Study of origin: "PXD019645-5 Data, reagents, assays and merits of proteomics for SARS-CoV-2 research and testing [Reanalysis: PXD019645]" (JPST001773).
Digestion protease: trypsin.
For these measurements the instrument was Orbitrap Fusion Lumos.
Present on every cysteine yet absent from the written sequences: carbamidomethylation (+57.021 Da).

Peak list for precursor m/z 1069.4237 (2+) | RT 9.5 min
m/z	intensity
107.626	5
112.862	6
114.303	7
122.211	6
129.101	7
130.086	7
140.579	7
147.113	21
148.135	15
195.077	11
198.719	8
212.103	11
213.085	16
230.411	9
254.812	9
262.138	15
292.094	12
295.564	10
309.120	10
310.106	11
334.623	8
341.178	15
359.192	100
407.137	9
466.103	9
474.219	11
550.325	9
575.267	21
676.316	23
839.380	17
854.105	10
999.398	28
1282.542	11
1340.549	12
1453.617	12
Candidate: NPDNDENGPWCYTTDPDK
Posterior probability: 99%
Modified residues: only the fixed ones; Molecular formula: C89H124N24O36S; Theoretical neutral mass: 2136.8331 Da; Precursor mass error: -0.1 ppm; Share of listed intensity explained: 64%; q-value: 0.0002; Neutral mass: 2136.833 Da; Stretches of unproven order: N1-P2, D3-E6, N7-G8, P9-C11
Fragment ions:
107.626	5	?
112.862	6	?
114.303	7	?
122.211	6	?
129.101	7	y1-H2O
130.086	7	y1-NH3
140.579	7	?
147.113	21	y1
148.135	15	?
195.077	11	b2-NH3
198.719	8	?
212.103	11	b2
213.085	16	int(PD)
230.411	9	?
254.812	9	?
262.138	15	y2
292.094	12	?
295.564	10	?
309.120	10	b3-H2O
310.106	11	b3-NH3
334.623	8	?
341.178	15	y3-H2O
359.192	100	y3
407.137	9	?
466.103	9	?
474.219	11	y4
550.325	9	?
575.267	21	y5
676.316	23	y6
839.380	17	y7
854.105	10	?
999.398	28	?
1282.542	11	y10
1340.549	12	?
1453.617	12	y12